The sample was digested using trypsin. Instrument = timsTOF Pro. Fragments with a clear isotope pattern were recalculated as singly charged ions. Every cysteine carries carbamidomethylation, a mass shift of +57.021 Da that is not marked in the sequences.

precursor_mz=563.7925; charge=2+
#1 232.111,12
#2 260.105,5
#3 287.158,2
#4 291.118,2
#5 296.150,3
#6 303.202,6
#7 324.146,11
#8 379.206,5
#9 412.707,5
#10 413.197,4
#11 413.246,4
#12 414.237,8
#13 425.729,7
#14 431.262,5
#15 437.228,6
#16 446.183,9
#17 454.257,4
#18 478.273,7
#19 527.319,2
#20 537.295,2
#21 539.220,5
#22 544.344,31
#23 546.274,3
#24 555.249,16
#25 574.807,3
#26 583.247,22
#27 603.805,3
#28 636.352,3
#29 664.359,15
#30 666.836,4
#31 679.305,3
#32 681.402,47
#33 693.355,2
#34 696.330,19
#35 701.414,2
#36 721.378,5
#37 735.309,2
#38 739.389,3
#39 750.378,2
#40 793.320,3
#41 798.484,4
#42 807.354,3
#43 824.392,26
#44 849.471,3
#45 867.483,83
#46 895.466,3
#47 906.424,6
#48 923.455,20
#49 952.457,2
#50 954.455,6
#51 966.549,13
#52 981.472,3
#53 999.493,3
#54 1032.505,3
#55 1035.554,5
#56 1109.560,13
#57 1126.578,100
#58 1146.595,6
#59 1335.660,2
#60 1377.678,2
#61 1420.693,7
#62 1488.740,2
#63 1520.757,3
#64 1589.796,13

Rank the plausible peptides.
CVWHIQVGK
Confidence: 99%

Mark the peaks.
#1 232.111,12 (a2)
#2 260.105,5 (b2)
#3 287.158,2 (?)
#4 291.118,2 (?)
#5 296.150,3 (internal-WH-CO)
#6 303.202,6 (y3)
#7 324.146,11 (internal-WH)
#8 379.206,5 (internal-HIQ)
#9 412.707,5 (?)
#10 413.197,4 (?)
#11 413.246,4 (?)
#12 414.237,8 (y4-NH3)
#13 425.729,7 (y7-NH3²⁺)
#14 431.262,5 (y4)
#15 437.228,6 (internal-WHI)
#16 446.183,9 (b3)
#17 454.257,4 (?)
#18 478.273,7 (internal-HIQV)
#19 527.319,2 (y5-NH3)
#20 537.295,2 (?)
#21 539.220,5 (?)
#22 544.344,31 (y5)
#23 546.274,3 (?)
#24 555.249,16 (a4)
#25 574.807,3 (?)
#26 583.247,22 (b4)
#27 603.805,3 (?)
#28 636.352,3 (?)
#29 664.359,15 (?)
#30 666.836,4 (?)
#31 679.305,3 (?)
#32 681.402,47 (y6)
#33 693.355,2 (?)
#34 696.330,19 (b5)
#35 701.414,2 (?)
#36 721.378,5 (?)
#37 735.309,2 (?)
#38 739.389,3 (?)
#39 750.378,2 (?)
#40 793.320,3 (?)
#41 798.484,4 (?)
#42 807.354,3 (b6-NH3)
#43 824.392,26 (b6)
#44 849.471,3 (?)
#45 867.483,83 (y7)
#46 895.466,3 (?)
#47 906.424,6 (b7-NH3)
#48 923.455,20 (b7)
#49 952.457,2 (?)
#50 954.455,6 (?)
#51 966.549,13 (y8)
#52 981.472,3 (?)
#53 999.493,3 (?)
#54 1032.505,3 (?)
#55 1035.554,5 (?)
#56 1109.560,13 (?)
#57 1126.578,100 (parent)
#58 1146.595,6 (?)
#59 1335.660,2 (?)
#60 1377.678,2 (?)
#61 1420.693,7 (?)
#62 1488.740,2 (?)
#63 1520.757,3 (?)
#64 1589.796,13 (?)

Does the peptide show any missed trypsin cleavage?
There are none.